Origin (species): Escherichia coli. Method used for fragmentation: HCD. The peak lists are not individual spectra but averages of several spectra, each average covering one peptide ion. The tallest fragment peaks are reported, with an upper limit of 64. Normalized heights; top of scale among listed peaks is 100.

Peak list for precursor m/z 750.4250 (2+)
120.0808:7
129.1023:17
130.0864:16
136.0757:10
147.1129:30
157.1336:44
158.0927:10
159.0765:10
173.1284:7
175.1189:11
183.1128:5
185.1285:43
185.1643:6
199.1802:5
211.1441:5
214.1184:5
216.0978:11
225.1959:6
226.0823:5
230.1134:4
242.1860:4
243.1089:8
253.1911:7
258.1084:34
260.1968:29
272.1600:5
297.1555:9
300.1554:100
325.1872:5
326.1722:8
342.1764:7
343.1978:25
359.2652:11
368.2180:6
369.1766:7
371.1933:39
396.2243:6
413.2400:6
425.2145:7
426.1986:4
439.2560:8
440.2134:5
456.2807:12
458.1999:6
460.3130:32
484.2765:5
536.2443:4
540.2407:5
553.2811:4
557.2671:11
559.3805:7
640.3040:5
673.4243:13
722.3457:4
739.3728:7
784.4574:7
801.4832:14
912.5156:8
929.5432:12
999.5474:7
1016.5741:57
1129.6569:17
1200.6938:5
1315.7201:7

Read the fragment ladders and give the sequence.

Precursor neutral mass is 1498.835 Da (m/z 750.4250, charge state 2+).

y fragments, read from the C-terminus, starting with one water and one proton (19.018):
y1 147.1129: +128.0951 = K
y2 260.1968: +113.0839 = L/I
y3 359.2652: +99.0684 = V
y4 460.3130: +101.0478 = T
y5 559.3805: +99.0675 = V
y6 673.4243: +114.0438 = N
y7 801.4832: +128.0589 = Q
y8 929.5432: +128.0600 = Q
y9 1016.5741: +87.0309 = S
y10 1129.6569: +113.0828 = L/I
y11 1200.6938: +71.0369 = A
y12 1315.7201: +115.0263 = D
From the final y ion to the full peptide (MH+): 184.12 = a gap that fits A + L/I (order open)

Beginning at a proton (1.007), read the b ions from the N-terminus:
b2 185.1285: +184.1212 = a gap that fits A + L/I (order open)
b3 300.1554: +115.0269 = D
b4 371.1933: +71.0379 = A
b5 484.2765: +113.0832 = L/I

Together the steps give <gap 184.1212>DALSQQNVTVLK, with each open stretch written as its mass. Read L as L or I.

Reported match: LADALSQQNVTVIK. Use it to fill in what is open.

184.1212 = LA (calculated 184.121)
Peptide mass: 1498.836 Da (calculated).

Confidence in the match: confident
Peak identities:
129.1023 → y1-18
130.0864 → y1-17
147.1129 → y1
157.1336 → a2
185.1285 → b2
214.1184 → internal-NV
216.0978 → internal-SQ
242.1860 → y2-18
243.1089 → internal-QN
258.1084 → internal-ADA
260.1968 → y2
272.1600 → a3
300.1554 → b3
342.1764 → internal-QNV
343.1978 → a4
359.2652 → y3
371.1933 → b4
456.2807 → a5
458.1999 → internal-SQQN
460.3130 → y4
484.2765 → b5
559.3805 → y5
673.4243 → y6
784.4574 → y7-17
801.4832 → y7
912.5156 → y8-17
929.5432 → y8
999.5474 → y9-17
1016.5741 → y9
1129.6569 → y10
1200.6938 → y11
1315.7201 → y12